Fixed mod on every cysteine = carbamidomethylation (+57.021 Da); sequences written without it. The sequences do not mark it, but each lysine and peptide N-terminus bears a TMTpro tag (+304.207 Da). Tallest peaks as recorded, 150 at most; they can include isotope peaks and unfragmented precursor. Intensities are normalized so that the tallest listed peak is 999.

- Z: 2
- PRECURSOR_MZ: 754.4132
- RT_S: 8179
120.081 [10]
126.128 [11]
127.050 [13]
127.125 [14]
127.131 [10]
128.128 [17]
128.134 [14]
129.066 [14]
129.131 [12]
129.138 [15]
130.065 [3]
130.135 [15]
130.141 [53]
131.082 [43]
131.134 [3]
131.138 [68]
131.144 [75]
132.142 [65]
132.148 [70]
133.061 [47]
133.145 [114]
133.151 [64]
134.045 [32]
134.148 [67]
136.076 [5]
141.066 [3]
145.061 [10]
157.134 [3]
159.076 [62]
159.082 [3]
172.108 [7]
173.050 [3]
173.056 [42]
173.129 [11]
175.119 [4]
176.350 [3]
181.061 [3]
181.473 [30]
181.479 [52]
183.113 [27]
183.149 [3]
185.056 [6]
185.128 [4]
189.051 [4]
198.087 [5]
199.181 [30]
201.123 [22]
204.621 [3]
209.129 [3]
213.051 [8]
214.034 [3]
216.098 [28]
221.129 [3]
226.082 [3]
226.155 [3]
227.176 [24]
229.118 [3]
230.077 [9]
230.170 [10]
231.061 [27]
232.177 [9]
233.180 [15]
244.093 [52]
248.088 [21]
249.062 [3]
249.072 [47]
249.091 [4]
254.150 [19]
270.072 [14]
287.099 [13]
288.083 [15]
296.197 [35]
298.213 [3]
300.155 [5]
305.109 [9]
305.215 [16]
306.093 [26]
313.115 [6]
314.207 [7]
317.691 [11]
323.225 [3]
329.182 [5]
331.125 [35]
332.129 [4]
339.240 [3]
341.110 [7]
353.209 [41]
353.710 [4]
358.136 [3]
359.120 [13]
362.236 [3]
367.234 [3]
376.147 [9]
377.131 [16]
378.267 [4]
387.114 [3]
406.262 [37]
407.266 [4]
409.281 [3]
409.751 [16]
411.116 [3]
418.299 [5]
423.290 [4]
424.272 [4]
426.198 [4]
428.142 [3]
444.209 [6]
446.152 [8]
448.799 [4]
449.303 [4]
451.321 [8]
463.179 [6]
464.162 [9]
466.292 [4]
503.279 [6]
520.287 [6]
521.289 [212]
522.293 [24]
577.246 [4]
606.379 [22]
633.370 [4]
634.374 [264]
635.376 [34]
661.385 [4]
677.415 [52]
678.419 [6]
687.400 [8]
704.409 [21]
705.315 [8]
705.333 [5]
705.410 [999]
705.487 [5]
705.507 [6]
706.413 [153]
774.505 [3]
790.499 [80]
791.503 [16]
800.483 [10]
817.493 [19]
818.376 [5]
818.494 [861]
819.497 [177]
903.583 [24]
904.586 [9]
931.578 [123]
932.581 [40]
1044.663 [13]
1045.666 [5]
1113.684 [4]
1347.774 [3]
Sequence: TDLALILSAGDN[Deamidated]
Estimated confidence: confident, 98%
Not ruled out: none
Chemical formula: C59[13C]7H111N13[15N]2O24
Mass error: +1.1 ppm
Matched intensity: 88%
Bonds covered: 10 of 11
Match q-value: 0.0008
Protein: Calbindin (Calb1, P12658)
Location: 250-261
Protein's organism: Mus musculus
Order not fixed by the main ion series: D11-N12
Explained peaks: 126.128: reporter ion, 127.125: reporter ion, 127.131: reporter ion, 128.128: reporter ion, 128.134: reporter ion, 129.066: int. AG, 129.131: reporter ion, 129.138: reporter ion, 130.135: reporter ion, 130.141: reporter ion, 131.082: int. SA-CO, 131.134: reporter ion, 131.138: reporter ion, 131.144: reporter ion, 132.142: reporter ion, 132.148: reporter ion, 133.145: reporter ion, 133.151: reporter ion, 134.148: reporter ion, 141.066: int. SA-H2O, 145.061: int. GD-CO, 157.134: int. LA-CO, 159.076: int. SA, 173.056: int. GD, 173.129: int. LS-CO, 183.113: int. LS-H2O, 185.128: int. LA, 198.087: int. SAG-H2O, 199.181: int. LI-CO, 201.123: int. LS, 216.098: int. SAG, 227.176: int. LI, 229.118: int. DL, 231.061: y2-H2O, 244.093: int. AGD, 249.072: y2, 288.083: y3-H2O, 296.197: int. ILS-H2O, 298.213: int. LAL, 300.155: int. DLA, 305.215: intact tag, 306.093: y3, 314.207: int. ILS, 329.182: int. LSAG, 331.125: int. SAGD, 332.129: int. SAGD+i, 359.120: y4-H2O, 377.131: y4, 378.267: a1, 406.262: b1, 407.266: b1+i, 446.152: y5-H2O, 464.162: y5, 503.279: b2-H2O, 521.289: b2, 522.293: b2+i, 577.246: y6, 606.379: a3, 634.374: b3, 635.376: b3+i, 677.415: a4, 678.419: a4+i, 687.400: b4-H2O, 705.410: b4, 706.413: b4+i, 790.499: a5, 791.503: a5+i, 800.483: b5-H2O, 818.494: b5, 819.497: b5+i, 903.583: a6, 904.586: a6+i, 931.578: b6, 932.581: b6+i, 1044.663: b7, 1045.666: b7+i, 1113.684: b8-H2O

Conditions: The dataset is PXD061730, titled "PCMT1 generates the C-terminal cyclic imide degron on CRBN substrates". The study's record names Homo sapiens and Mus musculus. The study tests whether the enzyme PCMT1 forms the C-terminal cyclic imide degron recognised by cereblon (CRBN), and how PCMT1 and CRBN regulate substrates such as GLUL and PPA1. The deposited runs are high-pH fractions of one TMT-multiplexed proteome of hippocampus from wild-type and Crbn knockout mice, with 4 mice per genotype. Sample details: run type: fraction series; material: hippocampus; tmt channels: wild type and Crbn knockout mice (4 each); fraction: 10. Proteolysis: trypsin. Instrument: Orbitrap Eclipse, HCD.